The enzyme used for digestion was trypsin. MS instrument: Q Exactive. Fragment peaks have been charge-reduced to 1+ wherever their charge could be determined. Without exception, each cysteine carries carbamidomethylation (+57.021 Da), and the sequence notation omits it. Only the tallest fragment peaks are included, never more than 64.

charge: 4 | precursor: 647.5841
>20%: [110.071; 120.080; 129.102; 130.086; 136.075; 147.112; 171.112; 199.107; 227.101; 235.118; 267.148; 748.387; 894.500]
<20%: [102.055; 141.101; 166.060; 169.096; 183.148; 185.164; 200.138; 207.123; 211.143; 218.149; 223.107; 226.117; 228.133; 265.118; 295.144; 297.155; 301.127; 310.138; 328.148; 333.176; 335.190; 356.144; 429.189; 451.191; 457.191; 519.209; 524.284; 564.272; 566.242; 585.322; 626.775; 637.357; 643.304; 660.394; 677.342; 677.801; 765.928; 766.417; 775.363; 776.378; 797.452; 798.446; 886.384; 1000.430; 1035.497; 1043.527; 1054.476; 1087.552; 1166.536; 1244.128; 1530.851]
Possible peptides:
  TPEEYSVNHPAGAINIPHSELLAK (prob. 0.90)
PTMs: none | Elemental formula: C115H179N31O37 | Calculated monoisotopic mass: 2586.3078 Da | Precursor mass error: -0.2 ppm | Intensity explained: 65% | Bond coverage: 9 of 23 | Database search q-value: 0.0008 | Observed mass: 2586.307 Da | Residues the ladder does not order: T1-P2, Y5-H9, P10-I16, S19-L22
Annotated peaks: imm E at 102.055, imm H at 110.071, y1-H2O at 129.102, y1-NH3 at 130.086, imm Y at 136.075, internal-PA-CO at 141.101, y1 at 147.112, internal-PA at 169.096, a2 at 171.112, internal-IP-CO at 183.148, b2 at 199.107, y2-H2O at 200.138, internal-HP-CO at 207.123, internal-IP at 211.143, y2 at 218.149, internal-PAG at 226.117, internal-PE at 227.101, internal-IN at 228.133, internal-HP at 235.118, internal-PAGA at 297.155, b3-H2O at 310.138, b3 at 328.148, internal-PEE at 356.144, internal-PHSE at 451.191, b4 at 457.191, internal-PEEY at 519.209, internal-PAGAIN at 524.284, internal-PHSEL at 564.272, b18 3+ at 643.304, y6 at 660.394, y15 2+ at 765.928, y7 at 797.452, y8 at 894.500, y15 at 1530.851